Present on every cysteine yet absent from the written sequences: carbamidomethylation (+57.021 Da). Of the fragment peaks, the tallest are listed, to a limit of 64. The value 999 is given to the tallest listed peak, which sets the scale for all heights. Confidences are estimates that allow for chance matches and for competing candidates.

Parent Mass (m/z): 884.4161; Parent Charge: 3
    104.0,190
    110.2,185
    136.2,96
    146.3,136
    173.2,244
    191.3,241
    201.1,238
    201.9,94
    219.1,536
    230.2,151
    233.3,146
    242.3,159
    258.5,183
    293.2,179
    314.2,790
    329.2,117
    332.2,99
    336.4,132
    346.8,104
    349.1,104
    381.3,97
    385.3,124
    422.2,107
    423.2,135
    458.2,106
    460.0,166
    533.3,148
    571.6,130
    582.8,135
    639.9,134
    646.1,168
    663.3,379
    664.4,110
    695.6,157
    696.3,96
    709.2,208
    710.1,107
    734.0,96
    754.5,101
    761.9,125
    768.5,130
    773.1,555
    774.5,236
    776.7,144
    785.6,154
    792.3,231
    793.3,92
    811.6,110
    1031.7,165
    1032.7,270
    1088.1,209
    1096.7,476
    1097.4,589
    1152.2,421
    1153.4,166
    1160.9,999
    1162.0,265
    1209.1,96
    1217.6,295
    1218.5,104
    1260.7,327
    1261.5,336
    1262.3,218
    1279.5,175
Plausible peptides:
* MSIQEYELIHQDKEDESCLRK [firm, 99%]
PTMs: only the fixed ones; Chemical formula: C111H179N31O40S2; Bonds covered: 8 of 20; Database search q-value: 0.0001; Source protein: Phosducin (Pdc, Q9QW08); Species: Mus musculus; Neutral mass: 2650.226 Da
Peak labels: 104.0 immonium M; 136.2 immonium Y; 201.1 b2-H2O; 219.1 b2; 314.2 b3-H2O; 332.2 b3 or y5²⁺; 460.0 b4; 663.3 y5; 664.4 y5 M+1; 773.1 y12²⁺; 792.3 y6; 793.3 y6 M+1; 1096.7 y17²⁺; 1160.9 y18²⁺; 1260.7 y20²⁺; 1279.5 y10

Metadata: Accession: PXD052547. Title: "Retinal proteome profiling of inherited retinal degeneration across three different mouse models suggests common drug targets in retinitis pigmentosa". Organism of origin: Mus musculus. Sample conditions: material: retina; genotype: RhoP23H/WT heterozygous; health: retinitis pigmentosa model (autosomal dominant). Enzymatic digestion was performed using trypsin. Precursors were fragmented using HCD; instrument: Orbitrap Fusion Lumos. Fragment m/z values are accurate only to about 0.5.